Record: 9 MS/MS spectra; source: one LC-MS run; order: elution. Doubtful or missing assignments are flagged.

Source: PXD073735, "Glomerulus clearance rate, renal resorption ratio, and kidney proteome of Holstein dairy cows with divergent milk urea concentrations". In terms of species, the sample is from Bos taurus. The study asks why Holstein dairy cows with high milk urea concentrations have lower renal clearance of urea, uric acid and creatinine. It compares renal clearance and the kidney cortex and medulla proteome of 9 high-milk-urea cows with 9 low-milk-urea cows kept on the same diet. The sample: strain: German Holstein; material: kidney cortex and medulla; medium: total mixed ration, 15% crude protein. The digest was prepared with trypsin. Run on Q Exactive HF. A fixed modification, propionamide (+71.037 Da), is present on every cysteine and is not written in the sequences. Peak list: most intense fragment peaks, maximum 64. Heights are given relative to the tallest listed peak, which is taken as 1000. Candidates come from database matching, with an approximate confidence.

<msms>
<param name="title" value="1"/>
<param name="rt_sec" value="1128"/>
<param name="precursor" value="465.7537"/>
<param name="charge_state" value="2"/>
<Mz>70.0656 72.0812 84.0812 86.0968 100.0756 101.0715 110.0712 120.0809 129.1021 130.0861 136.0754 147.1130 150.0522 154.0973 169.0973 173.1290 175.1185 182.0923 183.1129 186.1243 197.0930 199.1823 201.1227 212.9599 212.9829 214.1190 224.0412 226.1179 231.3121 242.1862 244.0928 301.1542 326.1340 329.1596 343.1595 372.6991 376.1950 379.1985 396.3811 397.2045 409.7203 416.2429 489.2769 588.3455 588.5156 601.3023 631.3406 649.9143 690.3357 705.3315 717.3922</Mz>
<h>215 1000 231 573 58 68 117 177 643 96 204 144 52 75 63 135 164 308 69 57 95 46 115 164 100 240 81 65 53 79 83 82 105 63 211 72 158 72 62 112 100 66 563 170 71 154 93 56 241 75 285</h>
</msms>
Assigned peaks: y1 +R = 175.1185, y3 +SN = 376.1950, y4 +I = 489.2769, y5 +V = 588.3455, y6 +E = 717.3922, b2 +VN = 214.1190, b3 +E = 343.1595, b2-NH3 = 197.0930, b3-NH3 = 326.1340, a2 = 186.1243, int. IS-CO = 173.1290, int. IS-H2O = 183.1129, int. IS = 201.1227, int. NE = 244.0928, immonium V = 72.0812, immonium L/I = 86.0968
Suggested sequence: VNEVISNR [confident, 98%]
Molecular formula: C38H67N13O14
Theoretical neutral mass: 929.4930 Da
From protein: Fumarate hydratase, mitochondrial (FH, Q148D3)
Measured neutral mass: 929.493 Da

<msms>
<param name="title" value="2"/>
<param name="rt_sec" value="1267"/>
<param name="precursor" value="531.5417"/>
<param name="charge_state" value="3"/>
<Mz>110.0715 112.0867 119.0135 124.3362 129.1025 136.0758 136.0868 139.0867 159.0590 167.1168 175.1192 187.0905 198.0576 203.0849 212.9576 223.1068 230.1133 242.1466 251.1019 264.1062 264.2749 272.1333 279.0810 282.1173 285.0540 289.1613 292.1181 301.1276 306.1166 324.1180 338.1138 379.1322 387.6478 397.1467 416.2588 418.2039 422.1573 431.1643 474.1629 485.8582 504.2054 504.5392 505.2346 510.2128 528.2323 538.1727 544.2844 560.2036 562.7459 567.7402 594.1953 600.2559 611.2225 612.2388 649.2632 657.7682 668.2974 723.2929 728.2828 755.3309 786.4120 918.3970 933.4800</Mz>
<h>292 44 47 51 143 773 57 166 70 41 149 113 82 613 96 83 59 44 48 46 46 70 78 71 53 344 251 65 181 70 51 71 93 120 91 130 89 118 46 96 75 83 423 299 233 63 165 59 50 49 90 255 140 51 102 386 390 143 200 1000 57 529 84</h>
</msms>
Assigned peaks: y1 +R = 175.1192, y2 +N = 289.1613, y3 +E = 418.2039, y4 +S = 505.2346, y5 +Y = 668.2974, y6 +S = 755.3309, y7 +Y = 918.3970, y8++ +H = 528.2323, y10++ +GS = 600.2559, y11++ +N(+0.98) = 657.7682, y12++ +M = 723.2929, b2 +M(+15.99)M = 279.0810, b6++ = 338.1138, y2-NH3 = 272.1333, y9-H2O++ = 562.7459, y11-NH3++ = 649.2632, b5-CH4SO = 474.1629, b6-CH4SO = 611.2225, int. YS-CO = 223.1068, int. YS = 251.1019, int. GSH-H2O = 264.1062, int. GSH = 282.1173, int. HY = 301.1276, int. N(+0.98)GSH = 397.1467, immonium H = 110.0715, immonium R-NH3 = 112.0867, immonium Y = 136.0758
Suggested sequence: M(+15.99)MN(+0.98)GSHYSYSENR [probable, 90%]; MM(+15.99)N(+0.98)GSHYSYSENR [unlikely, 10%]
Molecular formula: C64H93N19O25S2
Theoretical neutral mass: 1591.6031 Da
From protein: Parkinson disease protein 7 homolog (PARK7, Q5E946)
Measured neutral mass: 1591.603 Da

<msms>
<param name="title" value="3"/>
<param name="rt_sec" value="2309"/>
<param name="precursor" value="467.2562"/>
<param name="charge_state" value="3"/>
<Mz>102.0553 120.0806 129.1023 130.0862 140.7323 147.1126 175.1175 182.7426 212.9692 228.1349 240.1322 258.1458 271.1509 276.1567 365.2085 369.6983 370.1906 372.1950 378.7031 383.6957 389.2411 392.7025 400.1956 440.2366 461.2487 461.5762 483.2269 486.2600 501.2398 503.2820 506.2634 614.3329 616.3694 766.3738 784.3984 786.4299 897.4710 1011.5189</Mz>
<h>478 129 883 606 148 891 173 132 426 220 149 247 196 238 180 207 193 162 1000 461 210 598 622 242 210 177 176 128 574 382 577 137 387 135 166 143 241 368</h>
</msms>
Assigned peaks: y1 +K = 147.1126, y2 +E = 276.1567, y3 +L = 389.2411, y4 +N = 503.2820, y5 +L = 616.3694, y7 +T(-18.01)S = 786.4299, b2 +RN = 271.1509, b3 +E = 400.1956, b4 +T = 501.2398, b5 +L = 614.3329, b7 +T(-18.01)S = 784.3984, b7++ = 392.7025, b8 +L = 897.4710, b9 +N = 1011.5189, b9++ = 506.2634, y1-H2O = 129.1023, y1-NH3 = 130.0862, y2-H2O = 258.1458, y4-NH3 = 486.2600, b4-H2O = 483.2269, b7-H2O = 766.3738, b7-H2O++ = 383.6957, b8-H2O++ = 440.2366, a3 = 372.1950, parent-H2O+++ = 461.2487, parent-NH3+++ = 461.5762, int. LN = 228.1349, immonium E = 102.0553
Suggested sequence: RNETLT(-18.01)SLNLEK [possible, 60%]; RNETLTS(-18.01)LNLEK [unlikely, 30%]
From protein: Protein FAM162A (FAM162A, Q2NKR7)
Measured neutral mass: 1398.747 Da

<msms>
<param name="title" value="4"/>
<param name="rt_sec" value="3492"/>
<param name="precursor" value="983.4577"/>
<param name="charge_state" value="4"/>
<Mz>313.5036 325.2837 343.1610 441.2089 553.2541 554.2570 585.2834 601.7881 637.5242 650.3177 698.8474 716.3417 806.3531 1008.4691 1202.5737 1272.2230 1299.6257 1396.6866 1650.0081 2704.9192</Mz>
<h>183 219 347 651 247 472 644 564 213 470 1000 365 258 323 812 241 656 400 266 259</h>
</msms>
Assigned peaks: y5 = 585.2834, y8 +PYY = 1008.4691, y9++ +P = 553.2541, y10 +P = 1202.5737, y10++ = 601.7881, y11 +P = 1299.6257, y11++ = 650.3177, y12 +P = 1396.6866, y12++ = 698.8474, b4 = 343.1610, b9 = 806.3531, b7-H2O = 554.2570, int. PTNQ = 441.2089
Suggested sequence: AAEAAASAYYNPGNPHNVYMPTNQPPPPPYYPPEDK as its M+2 isotope [possible, 50%]; none of these [possible, 50%]
Measured neutral mass: 3929.802 Da (M+2 peak)

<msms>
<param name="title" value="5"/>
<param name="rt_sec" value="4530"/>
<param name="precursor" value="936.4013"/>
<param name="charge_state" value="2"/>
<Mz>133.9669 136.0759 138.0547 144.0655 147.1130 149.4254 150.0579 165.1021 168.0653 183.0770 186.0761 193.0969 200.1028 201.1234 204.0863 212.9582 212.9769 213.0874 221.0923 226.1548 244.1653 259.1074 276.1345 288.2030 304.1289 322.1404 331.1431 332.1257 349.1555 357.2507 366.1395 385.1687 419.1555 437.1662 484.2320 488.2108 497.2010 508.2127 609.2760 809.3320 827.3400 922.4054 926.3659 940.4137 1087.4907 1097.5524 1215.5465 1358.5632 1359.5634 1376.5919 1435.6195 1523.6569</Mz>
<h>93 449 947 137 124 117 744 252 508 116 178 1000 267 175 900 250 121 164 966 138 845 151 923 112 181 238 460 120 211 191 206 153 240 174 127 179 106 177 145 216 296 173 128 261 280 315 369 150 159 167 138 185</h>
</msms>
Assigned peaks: y1 +M = 150.0579, y3 +QA = 349.1555, y13 = 1435.6195, b2 +GY = 221.0923, b3 +T = 322.1404, b4 +D = 437.1662, b13 = 1376.5919, b14 +F = 1523.6569, y3-H2O = 331.1431, y3-NH3 = 332.1257, b3-H2O = 304.1289, b4-H2O = 419.1555, b9-H2O = 926.3659, b13-H2O = 1358.5632, a2 = 193.0969, int. PDTGH = 508.2127, immonium Y = 136.0759, b13-H2O iso1 = 1359.5634
Suggested sequence: GYTDPDTGHTMSLFQAM [probable, 90%]
Molecular formula: C80H118N20O28S2
Theoretical neutral mass: 1870.7866 Da
From protein: Epiplakin 1 (EPPK1, A0A3Q1LMV9)
Measured neutral mass: 1870.788 Da

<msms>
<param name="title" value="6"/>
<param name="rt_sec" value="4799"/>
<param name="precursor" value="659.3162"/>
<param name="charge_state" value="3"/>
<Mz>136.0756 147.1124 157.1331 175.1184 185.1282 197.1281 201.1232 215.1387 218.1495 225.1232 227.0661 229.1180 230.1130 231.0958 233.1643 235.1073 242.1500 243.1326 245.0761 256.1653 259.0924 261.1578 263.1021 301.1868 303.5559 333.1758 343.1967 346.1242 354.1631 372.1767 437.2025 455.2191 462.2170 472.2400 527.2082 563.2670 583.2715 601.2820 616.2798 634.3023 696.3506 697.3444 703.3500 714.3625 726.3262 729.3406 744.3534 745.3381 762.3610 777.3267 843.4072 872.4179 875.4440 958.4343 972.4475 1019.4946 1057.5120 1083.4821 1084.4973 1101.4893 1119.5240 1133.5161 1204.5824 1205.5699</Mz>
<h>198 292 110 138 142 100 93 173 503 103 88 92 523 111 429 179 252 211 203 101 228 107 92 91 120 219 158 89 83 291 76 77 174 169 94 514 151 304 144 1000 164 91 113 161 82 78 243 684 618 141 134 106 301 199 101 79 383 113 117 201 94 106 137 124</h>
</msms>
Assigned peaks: -
Suggested sequence: no confident match
Measured neutral mass: 1974.927 Da

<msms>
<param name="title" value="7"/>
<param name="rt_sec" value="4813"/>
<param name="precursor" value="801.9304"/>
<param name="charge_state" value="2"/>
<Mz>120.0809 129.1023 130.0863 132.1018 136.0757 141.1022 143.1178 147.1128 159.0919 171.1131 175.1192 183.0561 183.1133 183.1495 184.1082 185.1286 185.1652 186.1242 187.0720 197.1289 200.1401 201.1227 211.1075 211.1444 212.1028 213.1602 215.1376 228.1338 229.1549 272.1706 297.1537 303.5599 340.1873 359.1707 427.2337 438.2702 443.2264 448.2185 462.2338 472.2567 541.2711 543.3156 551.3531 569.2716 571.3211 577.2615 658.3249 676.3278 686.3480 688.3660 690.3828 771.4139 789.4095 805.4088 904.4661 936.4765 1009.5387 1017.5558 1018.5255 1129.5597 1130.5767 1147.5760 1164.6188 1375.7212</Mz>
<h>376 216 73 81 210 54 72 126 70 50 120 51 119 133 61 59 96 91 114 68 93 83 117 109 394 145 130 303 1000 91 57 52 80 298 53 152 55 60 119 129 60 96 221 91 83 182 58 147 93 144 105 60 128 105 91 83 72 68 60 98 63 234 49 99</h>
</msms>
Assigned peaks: y1 +L = 132.1018, y2 +P = 229.1549, y5 +GKE = 543.3156, y6 +F = 690.3828, y7 +D = 805.4088, y8 +V = 904.4661, y9 +L = 1017.5558, y10 +F = 1164.6188, y12 +PN = 1375.7212, y12++ = 688.3660, b2 +LN = 228.1338, y2-H2O = 211.1444, y3-H2O = 340.1873, b2-NH3 = 211.1075, b5-NH3 = 569.2716, a2 = 200.1401, int. PNF = 359.1707, int. DFGK = 448.2185, int. FGKE = 462.2338, int. PNFL = 472.2567, int. PNFLV = 571.3211, int. PNFLVD = 686.3480, immonium F = 120.0809
Suggested sequence: LNPNFLVDFGKEPL [confident, 99%]
Molecular formula: C76H115N17O21
Theoretical neutral mass: 1601.8453 Da
From protein: Methanethiol oxidase (SELENBP1, Q2KJ32)
Measured neutral mass: 1601.846 Da

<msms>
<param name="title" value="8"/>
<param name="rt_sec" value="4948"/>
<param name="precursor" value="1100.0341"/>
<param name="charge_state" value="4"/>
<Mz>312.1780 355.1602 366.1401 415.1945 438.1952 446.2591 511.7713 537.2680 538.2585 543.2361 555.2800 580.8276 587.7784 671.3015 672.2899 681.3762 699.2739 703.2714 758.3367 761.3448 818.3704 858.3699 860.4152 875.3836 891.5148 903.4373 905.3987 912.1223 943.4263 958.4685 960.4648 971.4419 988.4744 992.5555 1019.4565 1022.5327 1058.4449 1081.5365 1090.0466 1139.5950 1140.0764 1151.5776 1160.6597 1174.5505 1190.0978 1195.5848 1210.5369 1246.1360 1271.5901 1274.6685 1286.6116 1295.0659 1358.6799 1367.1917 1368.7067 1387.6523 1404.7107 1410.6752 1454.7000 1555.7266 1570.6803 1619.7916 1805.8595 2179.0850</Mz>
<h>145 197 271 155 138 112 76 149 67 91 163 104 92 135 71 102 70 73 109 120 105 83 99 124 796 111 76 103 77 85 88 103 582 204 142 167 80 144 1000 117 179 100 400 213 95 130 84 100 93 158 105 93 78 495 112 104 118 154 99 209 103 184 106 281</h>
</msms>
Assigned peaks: y2 +HR = 312.1780, y6 = 681.3762, y8 +PI = 891.5148, y8++ = 446.2591, y9 +T = 992.5555, y11 +PA = 1160.6597, y11++ = 580.8276, y15 = 1619.7916, y16 +W = 1805.8595, y16++ = 903.4373, y19 +PYL = 2179.0850, y19++ = 1090.0466, y20++ +V = 1139.5950, y21++ +T = 1190.0978, y24++ +PEQ = 1367.1917, y25++ +S = 1410.6752, b5 = 543.2361, b6 +Q = 671.3015, b7 +F = 818.3704, b8 +G = 875.3836, b9 +I = 988.4744, b10 +W = 1174.5505, y19-NH3++ = 1081.5365, y24-NH3++ = 1358.6799, b8-NH3 = 858.3699, b9-NH3 = 971.4419, int. PEQ = 355.1602, int. WLD = 415.1945
Suggested sequence: VQADEQFGIWLDSSSPEQTVPYLWSEENPATPIGQAIHR as its M+1 isotope [probable, 85%]; none of these [unlikely, 15%]
Molecular formula: C197H291N51O64
Theoretical neutral mass: 4395.1084 Da
From protein: Cytoplasmic dynein 1 heavy chain 1 (DYNC1H1, E1BDX8)
Measured neutral mass: 4396.107 Da (M+1 peak)

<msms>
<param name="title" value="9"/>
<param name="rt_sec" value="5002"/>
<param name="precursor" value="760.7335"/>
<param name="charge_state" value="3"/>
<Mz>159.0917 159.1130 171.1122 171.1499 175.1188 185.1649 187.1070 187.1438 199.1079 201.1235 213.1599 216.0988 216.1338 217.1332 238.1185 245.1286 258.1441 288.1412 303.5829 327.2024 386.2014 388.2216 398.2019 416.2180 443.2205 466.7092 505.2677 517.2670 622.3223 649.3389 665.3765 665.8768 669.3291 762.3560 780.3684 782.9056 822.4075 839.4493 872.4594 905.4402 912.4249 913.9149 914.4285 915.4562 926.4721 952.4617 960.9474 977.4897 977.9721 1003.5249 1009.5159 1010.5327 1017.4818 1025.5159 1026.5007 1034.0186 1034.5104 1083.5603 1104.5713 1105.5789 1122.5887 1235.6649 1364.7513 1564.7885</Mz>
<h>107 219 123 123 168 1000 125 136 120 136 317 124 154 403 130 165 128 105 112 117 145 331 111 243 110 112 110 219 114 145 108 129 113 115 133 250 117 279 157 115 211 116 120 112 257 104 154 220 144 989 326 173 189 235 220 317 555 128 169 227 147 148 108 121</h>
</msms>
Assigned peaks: y5 = 622.3223, y7 +IH = 872.4594, y8 +H = 1009.5159, y8++ = 505.2677, y9 +L = 1122.5887, y10 +L = 1235.6649, y11 +E = 1364.7513, y13 +AE = 1564.7885, y13++ = 782.9056, y14++ +L = 839.4493, y15++ +C = 926.4721, y17++ +NT = 1034.0186, y18++ +V = 1083.5603, b2 +LV = 213.1599, b3 +N = 327.2024, b8 = 915.4562, y2-NH3 = 258.1441, y3-H2O = 386.2014, y9-NH3 = 1105.5789, y17-NH3++ = 1025.5159, b9-H2O = 1026.5007, a2 = 185.1649
Suggested sequence: LVNTCLAEELLHIHAFEQK as its M+1 isotope [confident, 99%]
Molecular formula: C102H163N27O30S
Theoretical neutral mass: 2278.1780 Da
From protein: BolA-like protein 2 (BOLA2B, A0ABI0NYX0)
Measured neutral mass: 2279.179 Da (M+1 peak)